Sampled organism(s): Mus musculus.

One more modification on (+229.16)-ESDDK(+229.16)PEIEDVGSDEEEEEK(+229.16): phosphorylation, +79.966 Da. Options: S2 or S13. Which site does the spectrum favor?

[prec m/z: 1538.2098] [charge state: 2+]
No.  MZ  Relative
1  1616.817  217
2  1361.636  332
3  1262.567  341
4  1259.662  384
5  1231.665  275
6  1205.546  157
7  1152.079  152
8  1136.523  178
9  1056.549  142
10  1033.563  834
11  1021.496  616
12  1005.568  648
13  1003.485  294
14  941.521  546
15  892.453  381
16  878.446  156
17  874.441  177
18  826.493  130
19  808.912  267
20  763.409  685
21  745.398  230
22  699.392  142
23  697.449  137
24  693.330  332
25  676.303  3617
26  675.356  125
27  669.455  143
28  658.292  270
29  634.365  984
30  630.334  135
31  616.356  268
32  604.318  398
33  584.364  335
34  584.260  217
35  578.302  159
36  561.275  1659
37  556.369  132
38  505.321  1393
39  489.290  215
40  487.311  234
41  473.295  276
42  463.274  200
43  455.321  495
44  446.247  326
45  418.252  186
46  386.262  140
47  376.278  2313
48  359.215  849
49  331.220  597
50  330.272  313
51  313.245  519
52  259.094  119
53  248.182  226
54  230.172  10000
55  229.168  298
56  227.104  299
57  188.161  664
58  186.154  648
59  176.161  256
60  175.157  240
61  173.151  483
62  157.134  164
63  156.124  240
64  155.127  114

Ion(s) b_3 at 561.275, b_4 at 676.303 and b_5 at 1033.563: match for S13, no match for S2. Site: S13. Peptide: (+229.16)-ESDDK(+229.16)PEIEDVGS(+79.97)DEEEEEK(+229.16).

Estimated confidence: almost certain, 99%
Peak assignments:
ion	m/z
cleaved tag	230.172
b_4	676.303
y_1	376.278
b_3	561.275
y_2	505.321
y_3	634.365
b_1	359.215
b_5	1033.563
y_4	763.409
a_5	1005.568
y_6	1021.496
a_1	331.220
internal K(+229.16)P	455.321
b_7	1259.662
y_5	892.453
y_9-H3PO4	1262.567
internal K(+229.16)PE	584.364
y_10-H3PO4	1361.636
b_2	446.247
internal PE	227.104
y_6-H2O	1003.485
internal DK(+229.16)	473.295
a_7	1231.665
b_4-H2O	658.292
y_3-H2O	616.356
b_10^2	808.912
y_2-H2O	487.311
y_4-H2O	745.398
internal PEIED	584.260
b_10	1616.817
a_2	418.252
y_7	1136.523
y_5-H2O	874.441
y_8-H3PO4	1205.546
b_12-NH3^2	878.446
internal DK(+229.16)PE	699.392
internal K(+229.16)PEI	697.449
internal SDDK(+229.16)	675.356
internal EE	259.094